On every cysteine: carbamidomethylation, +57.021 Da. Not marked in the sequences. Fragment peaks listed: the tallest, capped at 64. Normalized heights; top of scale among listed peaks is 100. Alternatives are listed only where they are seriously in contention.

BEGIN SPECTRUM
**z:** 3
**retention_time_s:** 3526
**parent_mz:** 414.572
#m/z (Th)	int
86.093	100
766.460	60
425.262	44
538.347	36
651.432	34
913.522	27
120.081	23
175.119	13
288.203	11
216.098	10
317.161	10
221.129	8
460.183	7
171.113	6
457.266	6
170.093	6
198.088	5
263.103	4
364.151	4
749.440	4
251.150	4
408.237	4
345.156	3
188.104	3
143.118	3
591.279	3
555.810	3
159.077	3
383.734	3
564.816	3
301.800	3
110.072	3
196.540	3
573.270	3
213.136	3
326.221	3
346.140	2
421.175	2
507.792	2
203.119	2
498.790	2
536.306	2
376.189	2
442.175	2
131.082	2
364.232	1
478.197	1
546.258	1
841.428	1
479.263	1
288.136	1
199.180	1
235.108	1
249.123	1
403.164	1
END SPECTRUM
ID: IGGTFDLIHLR
Match probability: 99%
PTMs: none
Calculated monoisotopic mass: 1240.6928 Da
Share of listed intensity explained: 71%
Source protein: Methyltransferase (SMACR_12778, A0A8S8ZUW1)
Observed mass: 1240.694 Da
Identified fragments: {"y6": 766.460, "y3": 425.262, "y4": 538.347, "y5": 651.432, "y7": 913.522, "F immonium": 120.081, "y1": 175.119, "y2": 288.203, "internal-GGT": 216.098, "internal-TF-CO": 221.129, "b2": 171.113, "y7^2": 457.266, "internal-GGT-H2O": 198.088, "internal-FD": 263.103, "internal-TFD": 364.151, "y6-NH3": 749.440, "internal-IH": 251.150, "y3-NH3": 408.237, "a2": 143.118, "b6": 591.279, "y10-H2O^2": 555.810, "internal-GT": 159.077, "y6^2": 383.734, "y10^2": 564.816, "H immonium": 110.072, "b6-H2O": 573.270, "y3^2": 213.136, "y5^2": 326.221, "internal-TFD-H2O": 346.140, "internal-GTFD": 421.175, "y8^2": 507.792, "y8-H2O^2": 498.790, "y9^2": 536.306, "internal-FDL": 376.189, "internal-GT-CO": 131.082, "internal-LIH": 364.232, "internal-DLIH": 479.263, "internal-FD-CO": 235.108, "internal-TF": 249.123}

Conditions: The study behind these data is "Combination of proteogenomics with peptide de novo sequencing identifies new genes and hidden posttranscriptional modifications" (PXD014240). In terms of species, the sample is from Sordaria macrospora. Experimental condition: strain: R19027 (wild type); genotype: wild type; genome: PRJNA391581; material: mycelium; time: 7 days; medium: BMM liquid medium; method: trypsin digestion, pH 8. Protein digestion was performed with trypsin.